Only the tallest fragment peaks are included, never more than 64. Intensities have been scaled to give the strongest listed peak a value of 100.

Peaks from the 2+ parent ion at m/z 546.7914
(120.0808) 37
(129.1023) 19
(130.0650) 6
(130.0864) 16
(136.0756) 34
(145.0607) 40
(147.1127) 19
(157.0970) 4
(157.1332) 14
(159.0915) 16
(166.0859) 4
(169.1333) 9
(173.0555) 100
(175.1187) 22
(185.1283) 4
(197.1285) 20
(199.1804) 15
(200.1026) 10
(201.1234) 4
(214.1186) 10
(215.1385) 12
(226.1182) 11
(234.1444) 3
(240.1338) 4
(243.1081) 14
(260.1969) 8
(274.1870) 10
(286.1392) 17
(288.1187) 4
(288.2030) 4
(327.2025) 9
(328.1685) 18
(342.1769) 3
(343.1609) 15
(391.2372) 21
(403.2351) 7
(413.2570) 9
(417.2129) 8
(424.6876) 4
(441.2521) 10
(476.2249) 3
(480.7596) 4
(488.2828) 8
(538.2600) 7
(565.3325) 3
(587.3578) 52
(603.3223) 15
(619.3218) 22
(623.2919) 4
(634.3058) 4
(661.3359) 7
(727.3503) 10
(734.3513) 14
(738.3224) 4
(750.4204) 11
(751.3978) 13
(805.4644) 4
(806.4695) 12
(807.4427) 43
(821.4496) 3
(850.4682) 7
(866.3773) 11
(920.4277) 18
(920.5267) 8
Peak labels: {"y1+": 147.1127, "y2+": 260.1969, "y3+": 391.2372, "y5+": 587.3578, "y6+": 750.4204, "y7+": 807.4427, "y8+": 920.5267, "b1+": 173.0555, "b2+": 286.1392, "b3+": 343.1609, "y1-H2O+": 129.1023, "y1-NH3+": 130.0864, "a1+": 145.0607, "PV-CO internal": 169.1333, "PV internal": 197.1285, "PVM internal": 328.1685, "GYPV internal": 417.2129, "PVMI internal": 441.2521, "imm Y": 136.0756}
Assignment: [Carbamyl]-EIGYPVMIK
Confidence in the match: 90%
Mods: carbamylation on the N-terminus
Calculated monoisotopic mass: 1091.5685 Da
Precursor error: -0.2 ppm
Bond coverage: 7 of 8
Protein match: Propionyl-CoA carboxylase alpha chain, mitochondrial (PCCA, P05165)
Protein positions: 211-219
Organism: Homo sapiens
Measured neutral mass: 1091.568 Da

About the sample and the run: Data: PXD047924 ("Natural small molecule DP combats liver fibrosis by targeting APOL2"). The sample comes from Homo sapiens. The enzyme used for digestion was trypsin. Tandem mass spectra were obtained on Q Exactive by means of HCD fragmentation.